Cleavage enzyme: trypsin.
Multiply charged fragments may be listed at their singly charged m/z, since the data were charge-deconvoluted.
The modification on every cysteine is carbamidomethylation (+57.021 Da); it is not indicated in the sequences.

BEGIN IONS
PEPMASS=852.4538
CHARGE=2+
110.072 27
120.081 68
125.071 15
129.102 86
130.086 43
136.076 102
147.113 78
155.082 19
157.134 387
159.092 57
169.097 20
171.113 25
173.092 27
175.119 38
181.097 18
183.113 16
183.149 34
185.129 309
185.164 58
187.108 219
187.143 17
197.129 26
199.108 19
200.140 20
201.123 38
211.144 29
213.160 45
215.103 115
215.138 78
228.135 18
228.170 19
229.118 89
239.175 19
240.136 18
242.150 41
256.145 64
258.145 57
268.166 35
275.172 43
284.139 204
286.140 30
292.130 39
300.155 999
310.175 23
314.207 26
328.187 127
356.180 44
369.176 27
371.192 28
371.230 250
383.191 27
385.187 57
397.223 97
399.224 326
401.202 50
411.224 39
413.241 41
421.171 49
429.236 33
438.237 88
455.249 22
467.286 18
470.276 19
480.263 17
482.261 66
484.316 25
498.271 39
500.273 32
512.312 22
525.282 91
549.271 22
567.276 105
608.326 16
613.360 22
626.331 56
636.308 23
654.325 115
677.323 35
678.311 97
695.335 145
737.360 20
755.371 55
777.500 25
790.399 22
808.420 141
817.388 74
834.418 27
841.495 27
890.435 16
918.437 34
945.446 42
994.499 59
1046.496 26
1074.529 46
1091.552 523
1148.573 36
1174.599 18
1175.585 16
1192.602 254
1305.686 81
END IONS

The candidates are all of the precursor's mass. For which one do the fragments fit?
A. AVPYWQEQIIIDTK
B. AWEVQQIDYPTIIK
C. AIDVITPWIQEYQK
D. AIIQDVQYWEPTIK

Pick C, AIDVITPWIQEYQK.

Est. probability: 0.99
What each peak is: {"y1-H2O": 129.102, "y1-NH3": 130.086, "Y immonium": 136.076, "y1": 147.113, "a2": 157.134, "W immonium": 159.092, "internal TP-CO": 171.113, "internal TP-H2O": 181.097, "b2": 185.129, "internal VI-CO": 185.164, "internal DV-CO": 187.108, "internal IT-CO": 187.143, "internal IT-H2O": 197.129, "internal TP": 199.108, "internal ID-CO": 201.123, "internal VI": 213.160, "internal DV": 215.103, "internal IT": 215.138, "internal ID": 229.118, "internal IQ": 242.150, "internal PW-CO": 256.145, "y2-NH3": 258.145, "y2": 275.172, "internal PW": 284.139, "internal YQ": 292.130, "b3": 300.155, "internal VIT": 314.207, "internal IDV": 328.187, "internal IQE": 371.192, "a4": 371.230, "internal TPW": 385.187, "internal PWI": 397.223, "b4": 399.224, "internal QEY": 421.171, "internal DVIT": 429.236, "y3": 438.237, "a5": 484.316, "internal ITPW": 498.271, "b5": 512.312, "internal PWIQ": 525.282, "y4-H2O": 549.271, "y4": 567.276, "b6": 613.360, "internal PWIQE": 654.325, "y5-H2O": 677.323, "y5-NH3": 678.311, "y5": 695.335, "y6": 808.420, "internal PWIQEY": 817.388, "y7": 994.499, "y8-NH3": 1074.529, "y8": 1091.552, "y9-H2O": 1174.599, "y9": 1192.602, "y10": 1305.686}